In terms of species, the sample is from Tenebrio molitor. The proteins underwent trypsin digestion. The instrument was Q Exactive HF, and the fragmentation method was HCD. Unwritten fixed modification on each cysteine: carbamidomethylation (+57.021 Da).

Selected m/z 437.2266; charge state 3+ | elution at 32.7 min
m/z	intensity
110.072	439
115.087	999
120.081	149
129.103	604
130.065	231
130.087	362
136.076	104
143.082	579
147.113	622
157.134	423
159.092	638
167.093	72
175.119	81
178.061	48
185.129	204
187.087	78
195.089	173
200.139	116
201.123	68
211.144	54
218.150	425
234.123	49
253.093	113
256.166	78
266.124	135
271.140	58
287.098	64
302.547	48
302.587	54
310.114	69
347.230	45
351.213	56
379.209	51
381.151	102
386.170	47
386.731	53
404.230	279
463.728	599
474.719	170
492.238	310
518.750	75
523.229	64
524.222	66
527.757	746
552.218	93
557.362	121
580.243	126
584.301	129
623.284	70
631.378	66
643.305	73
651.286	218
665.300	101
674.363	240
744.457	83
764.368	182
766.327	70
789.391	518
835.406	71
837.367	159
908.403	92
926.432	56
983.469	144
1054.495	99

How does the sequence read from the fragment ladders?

In neutral form, the 3+ precursor at m/z 437.2266 has a mass of 1308.658 Da.

y series | from C-terminus | start H2O + H+ (19.018):
y1 147.113: +128.095 = K
y2 218.150: +71.037 = A
y3 404.230: +186.080 = W
y? 674.363: +270.133 = perhaps N + R (order unknown)
y? 789.391: +115.028 = D
y? 983.469: +194.078 = perhaps G + H (order unknown)
Taking the last y ion from MH+ leaves 326.20 = unidentified residues

b ladder, read from the N-terminal end, beginning with a proton (1.007):
b2 143.082: +142.075 = possibly A + A
b3 256.166: +113.084 = L/I

b 256.166 plus y 983.469 differs from the neutral mass plus two protons by 71.04 = A

Result: [142.075]LA[194.078]D[270.133]WAK, incomplete where a mass is shown. L = Leu or Ile.

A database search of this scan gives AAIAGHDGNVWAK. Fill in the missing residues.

- AA: calculated 142.074, observed 142.075
- GH: calculated 194.080, observed 194.078
- GNV: calculated 270.133, observed 270.133
The whole peptide comes to 1308.657 Da, against 1308.658 measured.

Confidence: near certain
Ion assignments: 147.113: y1, 218.150: y2, 404.230: y3, 674.363: y6, 789.391: y7, 463.728: y8²⁺, 983.469: y9, 492.238: y9²⁺, 527.757: y10²⁺, 584.301: y11²⁺, 143.082: b2, 256.166: b3, 129.103: y1-H2O, 130.087: y1-NH3, 200.139: y2-H2O, 201.123: y2-NH3, 518.750: y10-H2O²⁺, 115.087: a2, 157.134: internal-AI-CO, 167.093: internal-GH-CO, 185.129: internal-AI, 195.089: internal-GH, 253.093: internal-HD, 266.124: internal-AGH, 271.140: internal-GNV, 287.098: internal-DGN, 310.114: internal-GHD, 379.209: internal-IAGH, 381.151: internal-AGHD, 386.170: internal-DGNV, 110.072: H immonium, 159.092: W immonium